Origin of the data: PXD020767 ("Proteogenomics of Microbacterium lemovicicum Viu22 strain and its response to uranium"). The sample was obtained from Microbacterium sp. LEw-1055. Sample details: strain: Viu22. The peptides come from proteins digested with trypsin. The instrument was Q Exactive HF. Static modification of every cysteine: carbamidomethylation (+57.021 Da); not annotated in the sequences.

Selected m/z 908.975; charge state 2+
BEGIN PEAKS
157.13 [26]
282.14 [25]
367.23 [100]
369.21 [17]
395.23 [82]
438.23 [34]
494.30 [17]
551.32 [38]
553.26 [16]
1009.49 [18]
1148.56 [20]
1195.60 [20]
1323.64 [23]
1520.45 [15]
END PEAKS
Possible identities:
* [Gln->pyro-Glu]-QVAIVGASVNGATLDGSFK	0.90
Molecular formula: C80H129N21O27 | Cleavages seen: 8 of 18 | Neutral mass: 1815.935 Da
Interpreted peaks:
b3	282.14
a4	367.23
b4	395.23
y4	438.23
b5	494.30
b6	551.32
y5	553.26
y10	1009.49
y12	1195.60
y14	1323.64